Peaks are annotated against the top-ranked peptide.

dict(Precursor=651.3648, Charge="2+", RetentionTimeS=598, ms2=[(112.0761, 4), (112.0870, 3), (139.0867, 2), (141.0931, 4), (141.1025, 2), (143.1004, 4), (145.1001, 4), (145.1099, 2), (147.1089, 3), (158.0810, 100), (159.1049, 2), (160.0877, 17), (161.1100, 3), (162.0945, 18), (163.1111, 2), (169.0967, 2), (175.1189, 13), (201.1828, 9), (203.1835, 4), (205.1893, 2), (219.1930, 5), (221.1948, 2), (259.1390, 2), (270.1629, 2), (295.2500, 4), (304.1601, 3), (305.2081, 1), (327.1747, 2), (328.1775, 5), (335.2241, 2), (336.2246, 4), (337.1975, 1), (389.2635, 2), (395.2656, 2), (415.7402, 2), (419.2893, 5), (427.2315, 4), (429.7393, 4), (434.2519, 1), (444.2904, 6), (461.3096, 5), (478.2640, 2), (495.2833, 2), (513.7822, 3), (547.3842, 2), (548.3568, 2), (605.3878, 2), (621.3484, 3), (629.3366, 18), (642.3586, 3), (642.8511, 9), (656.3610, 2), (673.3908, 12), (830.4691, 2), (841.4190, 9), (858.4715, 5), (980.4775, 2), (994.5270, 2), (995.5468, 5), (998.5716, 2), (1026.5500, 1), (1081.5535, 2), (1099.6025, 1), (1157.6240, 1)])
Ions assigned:
175.1189 y1 +R
629.3366 y6
841.4190 y8 +PD
461.3096 b1 +[iTRAQ8plex]-R
673.3908 b3 +PD
858.4715 b5 +GQ
429.7393 b5^2
478.2640 b6^2 +P
1026.5500 b7 +A
513.7822 b7^2
259.1390 y2-17
427.2315 y4-17
656.3610 b3-17
998.5716 a7
642.3586 precursor-18^2
642.8511 precursor-17^2
112.0870 R-17 immonium
Possible sequences:
1. [iTRAQ8plex]-RPDGQPATR (99%)
PTMs: an iTRAQ 8-plex tag on the N-terminus
Elemental formula: C47[13C]7H92N19[15N]O17
Calculated monoisotopic mass: 1300.7155 Da
Mass error: -0.3 ppm
Share of listed intensity explained: 28%
Cleavages seen: 6 of 8
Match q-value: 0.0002
Protein match: Basement membrane-specific heparan sulfate proteoglycan core protein (HSPG2, P98160)
Measured neutral mass: 1300.715 Da

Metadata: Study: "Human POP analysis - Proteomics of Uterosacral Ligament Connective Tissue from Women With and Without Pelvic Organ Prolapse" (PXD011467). Taxon: Homo sapiens. Recorded for this sample: material: uterosacral ligament connective tissue. Protein cleavage by trypsin. The mass spectrometer used for acquisition was Q Exactive.